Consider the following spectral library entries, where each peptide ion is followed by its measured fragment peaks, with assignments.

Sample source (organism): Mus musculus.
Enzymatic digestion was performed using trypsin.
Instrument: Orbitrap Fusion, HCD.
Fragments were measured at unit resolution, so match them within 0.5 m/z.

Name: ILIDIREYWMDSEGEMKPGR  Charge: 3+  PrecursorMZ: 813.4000
• 129.1 → 33
• 130.1 → 19
• 136.0 → 25 = Imm-Y
• 147.1 → 43
• 159.0 → 12 = Imm-W
• 199.2 → 37 = a2
• 227.2 → 22 = b2
• 228.2 → 8
• 229.1 → 8 = y4^2
• 260.1 → 10
• 278.2 → 61
• 279.1 → 14
• 329.2 → 32 = y3
• 330.2 → 6
• 342.2 → 6
• 387.7 → 16 = y7^2
• 391.2 → 15
• 392.2 → 7
• 453.4 → 5
• 454.4 → 6
• 455.2 → 5
• 457.3 → 9 = y4
• 466.3 → 5
• 496.0 → 19 = y9^2
• 536.3 → 21
• 554.3 → 39
• 555.3 → 18
• 556.3 → 8
• 588.4 → 25 = y5
• 589.4 → 8 = y5 13C
• 603.5 → 24
• 608.4 → 9
• 617.6 → 19
• 618.4 → 14
• 662.1 → 20 = y16^3
• 699.0 → 100
• 700.0 → 15
• 712.1 → 10 = y12^2
• 738.1 → 14 = y18^3
• 774.4 → 29 = y7
• 775.5 → 12 = y7 13C
• 776.3 → 10
• 804.0 → 14
• 807.4 → 15 = p-18^3
• 849.4 → 12
• 903.5 → 12 = y8
• 933.7 → 9
• 935.7 → 14
• 990.5 → 22 = y9
• 992.6 → 37 = y16^2
• 993.5 → 9
• 1050.6 → 15
• 1060.6 → 19
• 1061.6 → 15
• 1070.6 → 41
• 1071.6 → 67
• 1072.5 → 30
• 1105.5 → 16 = y10
• 1106.8 → 76 = y18^2
• 1107.6 → 22
• 1163.2 → 16 = y19^2
• 1164.1 → 8
• 1182.4 → 6
• 1202.7 → 14 = b9
• 1203.6 → 6 = b9 13C
• 1233.6 → 18
• 1234.6 → 47
• 1235.7 → 24
• 1236.6 → 9
• 1318.7 → 6
• 1319.7 → 16
• 1346.8 → 17
• 1347.7 → 57
• 1348.7 → 35
• 1349.6 → 8
• 1448.7 → 4 = b11
• 1449.8 → 4 = b11 13C
• 1450.7 → 6
• 1478.7 → 12
• 1479.8 → 10
• 1480.8 → 4
• 1502.9 → 1
P(correct): 99%